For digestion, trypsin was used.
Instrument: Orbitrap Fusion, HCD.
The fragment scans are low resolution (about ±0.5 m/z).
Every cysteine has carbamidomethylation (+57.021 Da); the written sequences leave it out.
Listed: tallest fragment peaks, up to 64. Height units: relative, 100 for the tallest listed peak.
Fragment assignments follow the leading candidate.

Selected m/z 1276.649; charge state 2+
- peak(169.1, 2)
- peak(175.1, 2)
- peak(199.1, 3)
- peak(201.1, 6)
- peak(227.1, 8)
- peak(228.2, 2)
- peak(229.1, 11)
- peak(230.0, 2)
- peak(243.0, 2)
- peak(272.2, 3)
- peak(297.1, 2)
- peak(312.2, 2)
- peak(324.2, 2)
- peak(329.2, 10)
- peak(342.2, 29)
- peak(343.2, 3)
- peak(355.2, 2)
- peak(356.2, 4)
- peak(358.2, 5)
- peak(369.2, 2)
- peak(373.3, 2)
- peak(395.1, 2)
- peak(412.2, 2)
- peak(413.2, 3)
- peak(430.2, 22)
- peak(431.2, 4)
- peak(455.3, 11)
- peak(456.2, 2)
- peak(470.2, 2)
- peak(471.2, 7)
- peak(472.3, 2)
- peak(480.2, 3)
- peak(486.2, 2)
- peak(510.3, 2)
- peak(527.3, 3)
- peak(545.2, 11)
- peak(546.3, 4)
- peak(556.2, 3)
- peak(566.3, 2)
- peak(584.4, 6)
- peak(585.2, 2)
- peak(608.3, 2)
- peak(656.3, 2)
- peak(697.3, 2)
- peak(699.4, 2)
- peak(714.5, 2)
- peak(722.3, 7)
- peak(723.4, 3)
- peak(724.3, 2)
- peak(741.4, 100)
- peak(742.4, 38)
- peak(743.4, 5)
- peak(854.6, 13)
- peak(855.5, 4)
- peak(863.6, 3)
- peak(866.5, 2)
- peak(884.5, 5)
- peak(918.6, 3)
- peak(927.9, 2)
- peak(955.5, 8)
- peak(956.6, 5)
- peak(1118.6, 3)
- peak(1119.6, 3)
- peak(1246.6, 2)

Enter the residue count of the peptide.
24 residues long.

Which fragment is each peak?
175.1 is y1, 201.1 is a2, 229.1 is b2, 272.2 is y2, 324.2 is b3-18, 329.2 is y3, 342.2 is b3, 412.2 is y4-18, 413.2 is y4-17, 430.2 is y4, 431.2 is y4 iso1, 455.3 is b4, 456.2 is b4 iso1, 527.3 is y5-18, 545.2 is y5, 546.3 is y5 iso1, 556.2 is a5, 566.3 is b5-18, 584.4 is b5, 585.2 is b5 iso1, 699.4 is b6, 741.4 is y7, 742.4 is y7 iso1, 854.6 is y8 or y17-18^2+, 866.5 is b8-18, 884.5 is b8, 955.5 is y9, 956.6 is y9 iso1, 1118.6 is y10, 1119.6 is y10 iso1

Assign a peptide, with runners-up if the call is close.
1. DILLEDQGPEPVGAYTLPVDTGPR 0.99

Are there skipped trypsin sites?
Zero missed sites.

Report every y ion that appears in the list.
y1, y2, y3, y4, y5, y7, y9 and y10.

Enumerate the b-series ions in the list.
b2, b3, b4, b5, b6 and b8.